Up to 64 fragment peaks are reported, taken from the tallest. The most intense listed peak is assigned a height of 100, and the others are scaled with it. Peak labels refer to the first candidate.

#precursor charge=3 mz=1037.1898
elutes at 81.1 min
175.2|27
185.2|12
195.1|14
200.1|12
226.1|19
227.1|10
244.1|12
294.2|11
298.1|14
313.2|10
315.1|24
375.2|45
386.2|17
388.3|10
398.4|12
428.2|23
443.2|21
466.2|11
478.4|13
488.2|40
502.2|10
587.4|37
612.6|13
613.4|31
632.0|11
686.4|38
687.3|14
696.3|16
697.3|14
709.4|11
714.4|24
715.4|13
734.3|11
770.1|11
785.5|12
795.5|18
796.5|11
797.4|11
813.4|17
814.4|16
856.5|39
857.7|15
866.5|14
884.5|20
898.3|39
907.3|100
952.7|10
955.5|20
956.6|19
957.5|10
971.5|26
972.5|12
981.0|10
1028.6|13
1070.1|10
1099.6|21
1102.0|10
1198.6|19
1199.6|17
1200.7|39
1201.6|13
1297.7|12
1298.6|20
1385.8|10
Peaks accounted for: 175.2 y1, 195.1 b2, 294.2 b3 or y5(2+), 375.2 y3, 466.2 b5, 478.4 b10(2+), 488.2 y4, 587.4 y5, 613.4 b6, 686.4 y6, 687.3 y6+i, 696.3 b7-H2O, 714.4 b7, 715.4 b7+i, 785.5 y15-H2O(2+) or a8, 795.5 b8-H2O, 796.5 b8-H2O+i, 813.4 b8, 856.5 y8, 857.7 y8+i, 866.5 b9-H2O, 884.5 b9, 907.3 y18(2+), 955.5 b10 or b20(2+), 971.5 y9, 972.5 y9+i, 1070.1 b22(2+), 1099.6 y10, 1198.6 b12 or y24(2+), 1200.7 y11, 1201.6 y11+i, 1297.7 b13, 1385.8 y13
Plausible peptides: {"GHVTAFTVAAQDVPGASDGQTQDGLVVIAER": "high"}
Modified residues: none
Formula: C133H213N39O47
Explained intensity: 63%
Neutral mass: 3108.548 Da
Order not shown by the fragments: G1-H2, V3-A5, Q11-V13, P14-D18, G19-Q20, G24-L25, A29-E30

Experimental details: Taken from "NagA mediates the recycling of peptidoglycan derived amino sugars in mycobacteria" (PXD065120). The material is from Mycolicibacterium smegmatis. Experimental condition: material: whole cells; medium: Middlebrook 7H9; time: mid-exponential phase (OD600 0.8); genotype: nagA deletion mutant. The protease used was trypsin. Acquired on Orbitrap Fusion. Fragments were measured at unit resolution, so match them within 0.5 m/z.